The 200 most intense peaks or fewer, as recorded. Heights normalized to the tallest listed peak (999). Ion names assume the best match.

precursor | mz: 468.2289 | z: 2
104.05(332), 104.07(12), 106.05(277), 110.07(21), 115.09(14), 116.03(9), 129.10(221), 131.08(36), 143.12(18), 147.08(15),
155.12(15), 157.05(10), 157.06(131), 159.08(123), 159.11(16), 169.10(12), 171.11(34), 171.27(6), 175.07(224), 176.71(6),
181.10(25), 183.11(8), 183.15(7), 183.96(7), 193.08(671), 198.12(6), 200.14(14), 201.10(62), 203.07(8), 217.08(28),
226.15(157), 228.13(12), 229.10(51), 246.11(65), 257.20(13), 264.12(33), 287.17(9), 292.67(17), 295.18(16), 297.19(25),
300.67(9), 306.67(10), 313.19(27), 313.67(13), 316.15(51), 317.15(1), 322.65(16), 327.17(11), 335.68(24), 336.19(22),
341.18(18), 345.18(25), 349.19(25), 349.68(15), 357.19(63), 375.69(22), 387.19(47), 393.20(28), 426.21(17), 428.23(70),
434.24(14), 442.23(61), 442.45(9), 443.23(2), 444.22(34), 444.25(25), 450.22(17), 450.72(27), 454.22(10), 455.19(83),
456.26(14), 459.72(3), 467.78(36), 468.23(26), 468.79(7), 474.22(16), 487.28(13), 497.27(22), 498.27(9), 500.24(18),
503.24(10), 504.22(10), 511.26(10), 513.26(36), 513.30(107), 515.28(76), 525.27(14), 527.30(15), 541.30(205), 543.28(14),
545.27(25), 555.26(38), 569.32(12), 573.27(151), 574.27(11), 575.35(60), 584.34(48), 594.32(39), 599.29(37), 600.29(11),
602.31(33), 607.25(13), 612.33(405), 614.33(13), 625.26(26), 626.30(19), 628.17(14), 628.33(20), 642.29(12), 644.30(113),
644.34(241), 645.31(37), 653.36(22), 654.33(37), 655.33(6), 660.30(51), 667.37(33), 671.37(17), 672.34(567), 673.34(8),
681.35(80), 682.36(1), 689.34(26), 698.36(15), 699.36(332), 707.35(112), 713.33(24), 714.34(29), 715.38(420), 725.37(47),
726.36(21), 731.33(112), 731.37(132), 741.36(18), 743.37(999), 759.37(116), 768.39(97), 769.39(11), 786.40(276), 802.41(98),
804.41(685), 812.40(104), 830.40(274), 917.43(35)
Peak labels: 106.05 [y1 +S]; 193.08 [y2 +S]; 264.12 [y3 +A]; 707.35 [y7]; 804.41 [y8 +P]; 229.10 [b2 +MP]; 357.19 [b3 +K]; 444.22 [b4 +S]; 573.27 [b5 +E]; 672.34 [b6 +V]; 743.37 [b7 +A]; 830.40 [b8 +S]; 175.07 [y2-H2O]; 246.11 [y3-H2O]; 345.18 [y4-H2O]; 474.22 [y5-H2O]; 689.34 [y7-H2O]; 786.40 [y8-H2O]; 426.21 [b4-H2O]; 555.26 [b5-H2O]; 654.33 [b6-H2O]; 725.37 [b7-H2O]; 812.40 [b8-H2O]; 201.10 [a2]; 545.27 [a5]; 644.34 [a6]; 715.38 [a7]; 802.41 [a8]; 468.23 [prec^2]; 131.08 [internal AS-CO]; 143.12 [internal VA-CO]; 159.08 [internal AS]; 171.11 [internal VA]; 217.08 [internal SE]; 226.15 [internal PK]; 295.18 [internal PKS-H2O]; 313.19 [internal PKS]; 316.15 [internal SEV]; 387.19 [internal SEVA]; 442.23 [internal PKSE]; 444.25 [internal KSEV]; 541.30 [internal PKSEV]; 612.33 [internal PKSEVA]; 104.05 [imm M]; 317.15 [internal SEV iso1]; 443.23 [internal PKSE iso1]; 574.27 [b5 iso1]; 673.34 [b6 iso1]
Rank 1: MPKSEVASS, near certain
Chemical formula: C38H66N10O15S
Precursor error: +0.3 ppm
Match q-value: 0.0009
From protein: Oxysterol-binding protein-related protein 11 (OSBPL11, Q9BXB4)
Residues: 463-471
Observed mass: 934.443 Da

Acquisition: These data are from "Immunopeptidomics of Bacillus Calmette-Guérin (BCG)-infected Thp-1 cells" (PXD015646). The study looks for mycobacterial peptides presented by HLA molecules on THP-1 macrophages infected with BCG, to find new tuberculosis vaccine antigens. HLA class I (W6/32) peptides were eluted from infected cells under several conditions (live or heat-killed BCG, with or without IFN-gamma plus anti-IL10, harvested at 1 or 7 days). Each sample was split into two HPLC fraction pools. Sample details: organism: Homo sapiens infected with Mycobacterium bovis BCG; strain: THP-1; material: macrophage-like cells (PMA-differentiated); treatment: infection with BCG-GFP; extract: HLA class I-bound peptides (W6/32 immunoprecipitation); fraction: pooled odd HPLC fractions. The peptides went into the measurement without being digested by a protease. These spectra were measured on Orbitrap Fusion Lumos.